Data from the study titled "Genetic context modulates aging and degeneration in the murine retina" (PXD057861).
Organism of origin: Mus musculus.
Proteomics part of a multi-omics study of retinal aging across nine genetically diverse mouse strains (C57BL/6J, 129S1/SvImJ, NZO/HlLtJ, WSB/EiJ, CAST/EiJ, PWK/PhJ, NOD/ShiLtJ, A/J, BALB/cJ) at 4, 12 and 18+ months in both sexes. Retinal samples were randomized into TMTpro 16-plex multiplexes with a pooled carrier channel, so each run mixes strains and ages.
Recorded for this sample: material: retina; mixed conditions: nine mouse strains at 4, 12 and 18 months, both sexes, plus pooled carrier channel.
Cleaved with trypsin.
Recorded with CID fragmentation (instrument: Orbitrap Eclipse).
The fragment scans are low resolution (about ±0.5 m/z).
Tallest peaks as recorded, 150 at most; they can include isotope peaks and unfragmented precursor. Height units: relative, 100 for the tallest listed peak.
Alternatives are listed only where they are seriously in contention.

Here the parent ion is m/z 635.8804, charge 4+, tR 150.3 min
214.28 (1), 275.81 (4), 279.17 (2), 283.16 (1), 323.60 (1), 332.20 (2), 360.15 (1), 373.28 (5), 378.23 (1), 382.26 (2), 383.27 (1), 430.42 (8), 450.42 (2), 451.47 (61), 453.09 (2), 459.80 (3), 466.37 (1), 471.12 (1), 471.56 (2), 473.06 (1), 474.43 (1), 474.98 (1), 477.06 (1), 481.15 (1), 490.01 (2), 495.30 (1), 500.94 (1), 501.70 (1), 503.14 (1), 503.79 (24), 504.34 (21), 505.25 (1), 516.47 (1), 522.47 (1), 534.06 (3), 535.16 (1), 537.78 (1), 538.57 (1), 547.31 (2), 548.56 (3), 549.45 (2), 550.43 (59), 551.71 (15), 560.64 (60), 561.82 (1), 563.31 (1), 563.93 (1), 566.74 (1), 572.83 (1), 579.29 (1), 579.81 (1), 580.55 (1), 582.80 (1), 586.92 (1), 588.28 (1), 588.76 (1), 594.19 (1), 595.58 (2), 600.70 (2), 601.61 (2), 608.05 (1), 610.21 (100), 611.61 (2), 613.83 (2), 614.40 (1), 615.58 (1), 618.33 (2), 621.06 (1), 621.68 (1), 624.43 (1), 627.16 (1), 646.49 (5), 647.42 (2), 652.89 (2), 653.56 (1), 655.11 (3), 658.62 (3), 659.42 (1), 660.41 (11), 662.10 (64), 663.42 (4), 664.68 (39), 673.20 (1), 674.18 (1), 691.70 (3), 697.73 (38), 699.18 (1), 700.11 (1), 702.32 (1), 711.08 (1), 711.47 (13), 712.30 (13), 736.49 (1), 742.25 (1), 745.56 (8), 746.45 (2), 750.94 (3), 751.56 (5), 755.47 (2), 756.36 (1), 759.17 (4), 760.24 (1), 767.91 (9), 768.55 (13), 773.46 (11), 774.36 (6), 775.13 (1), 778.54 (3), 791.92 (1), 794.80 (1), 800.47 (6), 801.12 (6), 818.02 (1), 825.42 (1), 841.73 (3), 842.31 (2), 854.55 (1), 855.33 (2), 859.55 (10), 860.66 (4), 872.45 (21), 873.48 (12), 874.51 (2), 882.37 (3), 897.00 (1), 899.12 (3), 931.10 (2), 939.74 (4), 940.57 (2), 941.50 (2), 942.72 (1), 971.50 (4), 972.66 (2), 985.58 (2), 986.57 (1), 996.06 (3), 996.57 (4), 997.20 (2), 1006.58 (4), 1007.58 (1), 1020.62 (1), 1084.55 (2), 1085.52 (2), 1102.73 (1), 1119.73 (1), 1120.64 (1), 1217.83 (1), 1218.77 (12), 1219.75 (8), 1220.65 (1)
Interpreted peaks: 451.47 = y1, 550.43 = y2, 275.81 = y2(2+), 663.42 = y3, 778.54 = y4, 662.10 = y9(2+), 711.47 = y10(2+), 767.91 = y11(2+), 547.31 = b2, 745.56 = b4, 859.55 = b5, 430.42 = b5(2+), 1006.58 = b6, 503.79 = b6(2+), 560.64 = b7(2+), 1218.77 = b8, 610.21 = b8(2+), 658.62 = b9(2+), 750.94 = b11(2+), 800.47 = b12(2+), 996.06 = b15(2+), 746.45 = b4 13C, 860.66 = b5 13C, 1007.58 = b6 13C, 1219.75 = b8 13C
Proposed peptide: (tmtpro)-IEVVNFLVPNAVYDIVK(tmtpro)
How sure: 99%
Chemical formula: C108[13C]14H196N22[15N]4O31
Precursor mass error: +0.6 ppm
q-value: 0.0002
Organism: Mus musculus